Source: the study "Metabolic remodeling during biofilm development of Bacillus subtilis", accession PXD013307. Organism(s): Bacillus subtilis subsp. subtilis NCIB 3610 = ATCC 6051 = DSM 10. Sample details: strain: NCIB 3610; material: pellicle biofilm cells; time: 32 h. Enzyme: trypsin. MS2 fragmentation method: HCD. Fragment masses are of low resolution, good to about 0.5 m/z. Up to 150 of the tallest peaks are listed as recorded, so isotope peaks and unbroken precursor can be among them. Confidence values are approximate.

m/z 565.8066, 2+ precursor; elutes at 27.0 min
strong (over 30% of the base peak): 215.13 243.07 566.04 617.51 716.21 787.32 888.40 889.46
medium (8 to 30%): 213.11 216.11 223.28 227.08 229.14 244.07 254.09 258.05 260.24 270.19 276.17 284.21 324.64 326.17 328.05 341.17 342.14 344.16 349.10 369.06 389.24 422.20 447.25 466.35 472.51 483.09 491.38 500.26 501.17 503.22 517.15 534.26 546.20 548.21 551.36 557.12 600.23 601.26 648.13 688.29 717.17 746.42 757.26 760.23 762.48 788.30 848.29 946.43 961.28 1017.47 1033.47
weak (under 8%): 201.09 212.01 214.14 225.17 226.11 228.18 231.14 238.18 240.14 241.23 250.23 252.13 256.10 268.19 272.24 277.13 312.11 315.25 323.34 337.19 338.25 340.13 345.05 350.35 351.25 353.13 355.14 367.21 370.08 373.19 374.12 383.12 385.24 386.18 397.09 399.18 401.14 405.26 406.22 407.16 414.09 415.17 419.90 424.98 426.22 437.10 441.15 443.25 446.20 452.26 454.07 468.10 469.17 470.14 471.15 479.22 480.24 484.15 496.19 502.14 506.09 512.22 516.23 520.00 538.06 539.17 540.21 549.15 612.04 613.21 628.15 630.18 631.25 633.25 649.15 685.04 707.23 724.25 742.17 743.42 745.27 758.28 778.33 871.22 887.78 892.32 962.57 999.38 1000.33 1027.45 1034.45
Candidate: LETAVNNLEK (0.99)
Modifications: none; Formula: C48H83N13O18; Calculated monoisotopic mass: 1129.5979 Da; Share of listed intensity explained: 36%; Bonds covered: 8 of 9; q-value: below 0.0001; Protein's organism: Bacillus subtilis; Observed mass: 1129.599 Da; Order not fixed by the main ion series: E9-K10
Ion assignments: 215.13 = a2, 243.07 = b2, 258.05 = y2-H2O, 276.17 = y2, 326.17 = b3-H2O, 344.16 = b3, 389.24 = y3, 397.09 = b4-H2O, 496.19 = b5-H2O, 503.22 = y4, 600.23 = y5-NH3 or a6, 617.51 = y5, 716.21 = y6, 717.17 = y6 isotope, 787.32 = y7, 788.30 = y7 isotope, 888.40 = y8, 889.46 = y8 isotope, 1017.47 = y9